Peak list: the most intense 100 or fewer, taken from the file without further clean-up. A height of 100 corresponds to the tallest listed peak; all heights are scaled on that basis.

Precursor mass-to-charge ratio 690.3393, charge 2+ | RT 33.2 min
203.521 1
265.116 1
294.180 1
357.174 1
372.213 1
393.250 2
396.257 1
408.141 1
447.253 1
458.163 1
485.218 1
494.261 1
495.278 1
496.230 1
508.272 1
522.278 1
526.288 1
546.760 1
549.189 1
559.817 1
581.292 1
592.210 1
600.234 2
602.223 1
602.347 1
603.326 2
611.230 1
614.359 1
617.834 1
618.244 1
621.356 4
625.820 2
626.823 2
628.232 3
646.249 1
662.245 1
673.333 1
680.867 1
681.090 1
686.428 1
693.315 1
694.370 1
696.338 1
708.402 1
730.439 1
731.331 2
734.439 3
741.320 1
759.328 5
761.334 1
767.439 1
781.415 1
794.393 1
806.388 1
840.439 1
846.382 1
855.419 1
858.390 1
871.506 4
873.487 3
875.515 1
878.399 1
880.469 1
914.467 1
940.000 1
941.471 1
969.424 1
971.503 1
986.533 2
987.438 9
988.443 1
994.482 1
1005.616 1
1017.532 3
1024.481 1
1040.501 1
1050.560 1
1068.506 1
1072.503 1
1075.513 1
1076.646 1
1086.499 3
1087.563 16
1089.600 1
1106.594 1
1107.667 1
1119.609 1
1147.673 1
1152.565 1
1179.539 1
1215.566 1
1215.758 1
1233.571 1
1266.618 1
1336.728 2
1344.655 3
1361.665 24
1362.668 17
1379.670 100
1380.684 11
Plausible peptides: {"EYTDHLLDVFK": "confident"}
Modifications: none
Theoretical neutral mass: 1378.6769 Da
Bond coverage: 10 of 10
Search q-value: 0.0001
From protein: Glycoside hydrolase/deacetylase (PDIGIT_LOCUS13242, A0A9W4UQN1)
Residues: 170-180
Species: Periconia digitata
Matched peaks: y2 (294.18), y3 (393.25), y4 (508.27), y5 (621.36), y6 (734.44), y7 (871.51), y8 (986.53), y9 (1087.56), y10++ (625.82), b5 (646.25), b6 (759.33), b8 (987.44), b9 (1086.50), b10 (1233.57), b5-H2O (628.23), b6-H2O (741.32), b8-H2O (969.42), b8-H2O++ (485.22), b9-H2O (1068.51), b10-H2O (1215.57), a2 (265.12), a6 (731.33), precursor (1379.67), b8 isotope (988.44), precursor isotope (1380.68)

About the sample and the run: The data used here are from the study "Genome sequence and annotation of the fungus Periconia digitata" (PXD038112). Species: Periconia digitata. Experimental condition: strain: Y3 (CNCM I-4278); material: mycelium. For digestion, trypsin was used. Instrument: timsTOF Pro.